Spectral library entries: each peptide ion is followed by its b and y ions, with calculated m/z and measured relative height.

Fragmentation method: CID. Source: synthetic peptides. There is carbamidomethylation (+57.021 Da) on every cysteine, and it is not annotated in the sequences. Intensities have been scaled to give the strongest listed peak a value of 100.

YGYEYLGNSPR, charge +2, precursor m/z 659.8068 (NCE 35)
221.092=3 = b(2); 272.172=11 = y(2); 322.180=1 = y(6) 2+; 359.204=15 = y(3); 384.155=10 = b(3);
403.711=1 = y(7) 2+; 468.233=2 = y(8) 2+; 473.247=12 = y(4); 513.198=27 = b(4); 530.268=100 = y(5);
549.764=14 = y(9) 2+; 578.275=1 = y(10) 2+; 643.352=55 = y(6); 676.261=12 = b(5); 789.345=40 = b(6);
806.416=64 = y(7); 846.367=5 = b(7); 935.458=31 = y(8); 960.410=4 = b(8); 1047.442=6 = b(9);
1098.521=5 = y(9); 1144.495=1 = b(10); 1155.543=4 = y(10)

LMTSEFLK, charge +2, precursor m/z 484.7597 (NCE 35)
147.113=1 = y(1); 245.132=26 = b(2); 260.197=1 = y(2); 312.174=1 = y(5) 2+; 346.180=3 = b(3);
362.697=1 = y(6) 2+; 407.265=1 = y(3); 428.218=1 = y(7) 2+; 536.308=1 = y(4); 562.254=1 = b(5);
623.340=7 = y(5); 709.323=1 = b(6); 724.388=100 = y(6); 822.407=3 = b(7); 855.428=5 = y(7)

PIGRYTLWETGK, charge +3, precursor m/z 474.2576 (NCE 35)
147.113=1 = y(1); 204.134=1 = y(2); 211.144=3 = b(2); 217.616=1 = y(4) 2+; 268.166=1 = b(3);
294.169=1 = b(5) 2+; 305.182=8 = y(3); 310.656=2 = y(5) 2+; 344.692=3 = b(6) 2+; 367.198=1 = y(6) 2+;
401.235=3 = b(7) 2+; 417.721=1 = y(7) 2+; 424.267=1 = b(4); 434.225=4 = y(4); 494.274=2 = b(8) 2+;
499.253=1 = y(8) 2+; 558.795=7 = b(9) 2+; 577.304=1 = y(9) 2+; 587.330=1 = b(5); 605.814=100 = y(10) 2+;
609.319=2 = b(10) 2+; 620.304=10 = y(5); 637.830=2 = b(11) 2+; 662.356=46 = y(11) 2+; 688.378=2 = b(6);
733.388=2 = y(6); 801.462=4 = b(7); 834.436=1 = y(7); 987.541=1 = b(8); 997.499=1 = y(8);
1116.584=1 = b(9)